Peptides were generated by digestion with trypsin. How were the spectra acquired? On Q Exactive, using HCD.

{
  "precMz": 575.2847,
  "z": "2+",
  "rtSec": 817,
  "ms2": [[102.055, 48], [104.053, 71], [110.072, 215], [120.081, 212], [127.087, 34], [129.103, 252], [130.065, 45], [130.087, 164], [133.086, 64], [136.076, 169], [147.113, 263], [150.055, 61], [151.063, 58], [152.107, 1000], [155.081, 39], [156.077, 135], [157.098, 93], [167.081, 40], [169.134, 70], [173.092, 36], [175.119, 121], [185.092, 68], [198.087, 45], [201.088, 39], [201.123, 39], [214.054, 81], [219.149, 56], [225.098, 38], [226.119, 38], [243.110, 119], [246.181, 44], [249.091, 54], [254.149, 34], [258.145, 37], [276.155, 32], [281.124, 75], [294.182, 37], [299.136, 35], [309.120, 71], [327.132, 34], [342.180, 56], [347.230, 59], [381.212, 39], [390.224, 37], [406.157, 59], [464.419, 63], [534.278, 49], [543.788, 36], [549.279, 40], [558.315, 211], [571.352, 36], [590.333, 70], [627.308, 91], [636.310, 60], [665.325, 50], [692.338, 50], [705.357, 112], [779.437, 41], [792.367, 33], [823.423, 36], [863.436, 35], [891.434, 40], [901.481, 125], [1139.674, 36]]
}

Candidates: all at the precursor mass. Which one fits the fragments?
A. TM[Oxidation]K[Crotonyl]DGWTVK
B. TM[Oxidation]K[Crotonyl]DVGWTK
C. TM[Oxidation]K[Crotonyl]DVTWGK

TM[Oxidation]K[Crotonyl]DGWTVK, choice A.

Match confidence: 0.99
Annotated peaks: 104.05: M immonium | 129.10: y1-H2O | 130.09: y1-NH3 | 147.11: y1 | 185.09: b2-CH4SO | 246.18: y2 | 249.09: b2 | 347.23: y3 | 381.21: b3-CH4SO | 590.33: y5 | 705.36: y6 | 901.48: y7